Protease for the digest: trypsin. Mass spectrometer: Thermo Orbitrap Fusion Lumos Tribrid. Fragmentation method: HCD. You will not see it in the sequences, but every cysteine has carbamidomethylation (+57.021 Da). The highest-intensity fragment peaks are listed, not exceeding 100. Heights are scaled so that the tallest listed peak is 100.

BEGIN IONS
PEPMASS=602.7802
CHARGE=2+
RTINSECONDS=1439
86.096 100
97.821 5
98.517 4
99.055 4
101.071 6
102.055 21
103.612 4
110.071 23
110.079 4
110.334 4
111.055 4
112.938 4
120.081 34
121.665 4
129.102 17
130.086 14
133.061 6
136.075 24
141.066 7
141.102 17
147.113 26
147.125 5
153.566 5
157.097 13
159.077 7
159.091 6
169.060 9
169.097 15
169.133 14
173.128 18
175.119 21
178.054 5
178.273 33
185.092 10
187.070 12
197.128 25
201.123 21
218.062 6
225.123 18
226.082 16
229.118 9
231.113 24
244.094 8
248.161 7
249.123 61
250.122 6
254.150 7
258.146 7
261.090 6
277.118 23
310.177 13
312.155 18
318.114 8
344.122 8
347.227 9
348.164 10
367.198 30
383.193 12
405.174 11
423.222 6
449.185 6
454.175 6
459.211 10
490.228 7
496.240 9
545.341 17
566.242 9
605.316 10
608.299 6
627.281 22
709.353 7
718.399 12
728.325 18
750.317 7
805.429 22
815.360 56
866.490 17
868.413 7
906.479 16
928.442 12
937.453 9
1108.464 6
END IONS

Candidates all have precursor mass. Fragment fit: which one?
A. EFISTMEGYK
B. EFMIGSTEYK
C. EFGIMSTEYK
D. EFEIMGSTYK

Answer A: EFISTMEGYK. Matches (b and y ions) = 9 for A, 4 for B, 4 for C and 4 for D.

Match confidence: confident, 99%
Peak identities: y1 = 147.11, y2 = 310.18, y3 = 367.20, y4 = 496.24, y5 = 627.28, y6 = 728.33, y7 = 815.36, y8 = 928.44, b2 = 277.12, y1-H2O = 129.10, y1-NH3 = 130.09, a1 = 102.06, a2 = 249.12, int MEG = 318.11, immonium L/I = 86.10, immonium F = 120.08, immonium Y = 136.08